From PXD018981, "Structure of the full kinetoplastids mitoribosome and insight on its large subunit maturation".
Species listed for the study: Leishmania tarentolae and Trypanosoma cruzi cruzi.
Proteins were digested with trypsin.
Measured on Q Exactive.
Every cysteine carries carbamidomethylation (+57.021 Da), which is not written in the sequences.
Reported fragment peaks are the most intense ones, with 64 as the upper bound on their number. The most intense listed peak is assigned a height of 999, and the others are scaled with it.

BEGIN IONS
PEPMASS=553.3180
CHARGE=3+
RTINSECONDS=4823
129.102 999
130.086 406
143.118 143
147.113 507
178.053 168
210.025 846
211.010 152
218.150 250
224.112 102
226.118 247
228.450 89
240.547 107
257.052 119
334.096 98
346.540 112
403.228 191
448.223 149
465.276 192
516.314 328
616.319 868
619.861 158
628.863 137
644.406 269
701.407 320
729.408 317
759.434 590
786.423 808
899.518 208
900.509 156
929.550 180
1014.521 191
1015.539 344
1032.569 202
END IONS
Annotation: y1 (147.113), y2 (218.150), y4 (403.228), y5 (516.314), y6 (644.406), y7 (759.434), y9 (929.550), y9++ (465.276), b6 (616.319), b7 (729.408), b8 (786.423), b9 (899.518), b10 (1014.521), y1-H2O (129.102), y1-NH3 (130.086), a7 (701.407)
Rank 1: RPFTGGLGLDKINAAK (0.99)
PTMs: none | Elemental formula: C74H124N22O21 | Precursor mass error: +0.6 ppm | Matched intensity: 67% | Cleavages seen: 9 of 15 | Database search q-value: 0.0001 | Observed mass: 1656.932 Da | Residues the ladder does not order: R1-G6, N13-A14